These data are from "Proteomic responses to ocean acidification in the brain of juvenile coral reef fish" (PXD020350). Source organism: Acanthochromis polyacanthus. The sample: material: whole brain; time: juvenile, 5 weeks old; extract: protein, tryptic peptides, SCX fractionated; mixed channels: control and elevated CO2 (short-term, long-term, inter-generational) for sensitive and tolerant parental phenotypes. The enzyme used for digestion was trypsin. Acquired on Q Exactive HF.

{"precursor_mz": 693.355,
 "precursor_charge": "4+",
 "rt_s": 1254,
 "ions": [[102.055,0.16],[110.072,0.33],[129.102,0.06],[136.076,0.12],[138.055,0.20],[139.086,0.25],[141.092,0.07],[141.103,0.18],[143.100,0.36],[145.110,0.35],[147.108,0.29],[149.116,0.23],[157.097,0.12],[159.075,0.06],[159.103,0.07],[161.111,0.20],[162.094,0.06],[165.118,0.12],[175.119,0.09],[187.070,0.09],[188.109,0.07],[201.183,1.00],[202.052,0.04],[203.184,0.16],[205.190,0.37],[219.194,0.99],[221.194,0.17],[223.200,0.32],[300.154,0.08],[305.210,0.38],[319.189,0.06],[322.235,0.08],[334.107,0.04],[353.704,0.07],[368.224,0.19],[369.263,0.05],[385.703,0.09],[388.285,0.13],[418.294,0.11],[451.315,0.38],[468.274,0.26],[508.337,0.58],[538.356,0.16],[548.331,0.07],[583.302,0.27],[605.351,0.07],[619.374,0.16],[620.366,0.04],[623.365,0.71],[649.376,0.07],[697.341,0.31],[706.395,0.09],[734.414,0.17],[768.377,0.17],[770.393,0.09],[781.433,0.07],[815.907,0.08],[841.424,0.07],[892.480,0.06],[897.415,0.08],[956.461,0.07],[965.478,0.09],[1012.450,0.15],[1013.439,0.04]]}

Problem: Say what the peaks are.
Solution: 451.315 = y1 | 508.337 = y2 | 623.365 = y3 | 770.393 = y4 | 385.703 = y4^2 | 841.424 = y5 | 956.461 = y6 | 468.274 = b1 | 583.302 = b2 | 697.341 = b3 | 768.377 = b4 | 897.415 = b5 | 1012.450 = b6 | 815.907 = b9^2 | 965.478 = b12^2 | 605.351 = y3-H2O | 706.395 = y4-CH4SO | 353.704 = y4-CH4SO^2 | 300.154 = internal DAL | 334.107 = internal DAM[+15.9949] | 102.055 = immonium E | 136.076 = immonium Y | 305.210 = tag ion

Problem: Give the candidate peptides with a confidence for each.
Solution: [+304.2054]-YDNAEDAK[+304.2054]DALDAM[+15.9949]N[+0.9840]GK[+304.2054] (almost certain, 99%)